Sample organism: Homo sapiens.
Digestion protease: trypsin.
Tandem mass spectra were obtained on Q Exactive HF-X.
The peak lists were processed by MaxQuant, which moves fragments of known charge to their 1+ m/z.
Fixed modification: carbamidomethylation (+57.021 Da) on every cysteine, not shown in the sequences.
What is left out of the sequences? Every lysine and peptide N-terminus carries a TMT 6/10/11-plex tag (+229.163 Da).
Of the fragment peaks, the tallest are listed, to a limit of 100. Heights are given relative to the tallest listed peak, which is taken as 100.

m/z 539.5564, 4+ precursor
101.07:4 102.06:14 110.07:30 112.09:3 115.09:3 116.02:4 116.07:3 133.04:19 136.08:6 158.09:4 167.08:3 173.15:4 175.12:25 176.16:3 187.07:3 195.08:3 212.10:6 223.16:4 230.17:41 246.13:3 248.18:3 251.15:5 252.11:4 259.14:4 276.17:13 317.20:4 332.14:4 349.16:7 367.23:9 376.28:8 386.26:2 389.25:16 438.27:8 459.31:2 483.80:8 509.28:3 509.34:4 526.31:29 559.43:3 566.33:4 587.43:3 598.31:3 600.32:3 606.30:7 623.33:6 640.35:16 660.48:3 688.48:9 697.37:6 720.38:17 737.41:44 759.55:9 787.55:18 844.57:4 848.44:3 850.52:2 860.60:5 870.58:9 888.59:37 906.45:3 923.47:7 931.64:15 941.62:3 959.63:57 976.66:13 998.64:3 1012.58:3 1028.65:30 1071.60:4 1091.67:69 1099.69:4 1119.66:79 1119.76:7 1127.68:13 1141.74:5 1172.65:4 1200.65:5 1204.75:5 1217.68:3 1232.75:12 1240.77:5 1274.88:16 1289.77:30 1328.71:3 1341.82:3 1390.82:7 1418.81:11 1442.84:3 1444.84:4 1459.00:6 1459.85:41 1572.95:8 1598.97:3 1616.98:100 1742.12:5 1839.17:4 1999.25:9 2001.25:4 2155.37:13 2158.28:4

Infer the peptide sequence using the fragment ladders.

Precursor m/z = 539.5564, charge = 4+, neutral mass = 2154.196 Da.

y series (read from the C-terminus; start 19.018, water plus a proton):
y1 175.12: +156.10 = R
y2 276.17: +101.05 = T
y3 389.25: +113.08 = L/I
y4 526.31: +137.06 = H
y5 640.35: +114.04 = N
y6 737.41: +97.06 = P
y? 923.47: +186.06 = a gap, perhaps W, or A + D, or E + G
The whole peptide (MH+) lies 1231.73 above the last y ion, matching a gap, not read here

With a proton (1.007) as the starting point, the b ladder from the N-terminus reads:
b1 587.43: +586.42 = K(+229.16) with the terminal +229.16
b2 688.48: +101.05 = T
b3 787.55: +99.07 = V
b4 888.59: +101.04 = T
b5 959.63: +71.04 = A
b6 1119.66: +160.03 = C(+57.02)
b7 1232.75: +113.09 = L/I
b8 1289.77: +57.02 = G
b9 1418.81: +129.04 = E

The assignment is KTVTACLGEPNHITR, and calculation gives its mass as 2154.199 Da. Telling L from I takes more than these masses.

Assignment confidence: almost certain, 99%
Peak annotations:
- 102.06: Imm-E
- 110.07: Imm-H
- 112.09: Imm-R-NH3
- 133.04: Imm-C(cam)
- 158.09: y1-NH3
- 175.12: y1
- 187.07: GE internal
- 212.10: PN internal
- 223.16: HI-CO internal
- 230.17: whole tag
- 251.15: HI internal
- 252.11: NH internal
- 259.14: y2-NH3
- 276.17: y2
- 349.16: PNH internal
- 389.25: y3
- 509.28: y4-NH3
- 526.31: y4
- 559.43: a1
- 587.43: b1
- 623.33: y5-NH3
- 640.35: y5
- 660.48: a2
- 688.48: b2
- 720.38: y6-NH3
- 737.41: y6
- 759.55: a3
- 787.55: b3
- 848.44: y7-H2O
- 860.60: a4
- 870.58: b4-H2O
- 888.59: b4
- 906.45: y8-NH3
- 923.47: y8
- 931.64: a5
- 941.62: b5-H2O
- 959.63: b5
- 1091.67: a6
- 1119.66: b6
- 1204.75: a7
- 1232.75: b7
- 1289.77: b8
- 1390.82: a9
- 1418.81: b9